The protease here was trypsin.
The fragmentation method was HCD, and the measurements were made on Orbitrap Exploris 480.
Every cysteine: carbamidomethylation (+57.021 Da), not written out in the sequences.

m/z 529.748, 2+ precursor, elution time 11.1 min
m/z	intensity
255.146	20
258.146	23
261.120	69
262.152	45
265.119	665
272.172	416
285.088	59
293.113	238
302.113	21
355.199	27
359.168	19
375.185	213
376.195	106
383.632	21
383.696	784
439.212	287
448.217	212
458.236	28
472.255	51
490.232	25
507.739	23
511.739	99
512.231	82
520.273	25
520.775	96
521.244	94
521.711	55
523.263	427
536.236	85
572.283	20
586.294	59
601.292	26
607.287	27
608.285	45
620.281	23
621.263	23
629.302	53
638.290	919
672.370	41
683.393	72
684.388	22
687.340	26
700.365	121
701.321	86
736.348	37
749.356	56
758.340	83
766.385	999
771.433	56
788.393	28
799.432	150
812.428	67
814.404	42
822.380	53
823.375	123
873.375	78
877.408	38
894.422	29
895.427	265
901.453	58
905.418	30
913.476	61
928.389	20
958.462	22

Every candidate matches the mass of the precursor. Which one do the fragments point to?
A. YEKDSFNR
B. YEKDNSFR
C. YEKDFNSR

C - YEKDFNSR. Count of matched b and y ions: 8 for A, 8 for B and 10 for C.

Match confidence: 0.99
Annotation: y2 262.152, y3 376.195, y4 523.263, y5 638.290, y6 766.385, y6^2 383.696, y7 895.427, y7^2 448.217, b2 293.113, b4 536.236, y3-NH3 359.168, y5-H2O 620.281, y5-NH3 621.263, y6-NH3 749.356, y6-NH3^2 375.185, y7-H2O^2 439.212, a2 265.119, int EK 258.146